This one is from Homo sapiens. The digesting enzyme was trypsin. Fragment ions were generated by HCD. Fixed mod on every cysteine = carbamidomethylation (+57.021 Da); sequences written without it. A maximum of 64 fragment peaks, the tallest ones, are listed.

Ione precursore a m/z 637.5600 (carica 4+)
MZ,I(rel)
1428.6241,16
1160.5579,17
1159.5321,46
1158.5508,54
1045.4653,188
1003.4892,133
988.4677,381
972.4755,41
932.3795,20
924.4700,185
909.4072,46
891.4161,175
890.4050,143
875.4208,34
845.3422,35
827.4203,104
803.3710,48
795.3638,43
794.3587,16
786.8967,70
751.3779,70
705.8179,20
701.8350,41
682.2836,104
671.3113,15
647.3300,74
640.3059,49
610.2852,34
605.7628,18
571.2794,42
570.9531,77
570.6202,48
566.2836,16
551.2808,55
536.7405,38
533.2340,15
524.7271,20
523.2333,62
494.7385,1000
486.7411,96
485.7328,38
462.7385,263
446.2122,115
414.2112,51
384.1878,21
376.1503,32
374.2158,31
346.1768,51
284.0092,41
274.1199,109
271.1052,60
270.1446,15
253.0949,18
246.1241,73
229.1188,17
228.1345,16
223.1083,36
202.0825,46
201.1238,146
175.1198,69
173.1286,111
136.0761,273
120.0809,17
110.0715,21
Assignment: LSYPSHSSADINSSLPPM(+15.99)STFHR [0.90]
Mass error: +9.8 ppm
Matched intensity: 66%
Cleavages seen: 9 of 22
Neutral mass: 2546.211 Da
Fragment assignments:
- y1 +R, 175.1198
- y5, 647.3300
- y6 +M(+15.99), 794.3587
- y7 +P, 891.4161
- y7^2+, 446.2122
- y8 +P, 988.4677
- y8^2+, 494.7385
- y9^2+ +L, 551.2808
- b2 +LS, 201.1238
- b10, 1045.4653
- b10^2+, 523.2333
- b11 +I, 1158.5508
- y7-CH4SO, 827.4203
- y7-CH4SO^2+, 414.2112
- y8-CH4SO, 924.4700
- y8-CH4SO^2+, 462.7385
- y8-H2O^2+, 485.7328
- b3-H2O, 346.1768
- b13-H2O^2+, 671.3113
- b14-H2O, 1428.6241
- a2, 173.1286
- int(NS), 202.0825
- int(IN), 228.1345
- int(DI), 229.1188
- imm(H), 110.0715
- imm(F), 120.0809
- imm(Y), 136.0761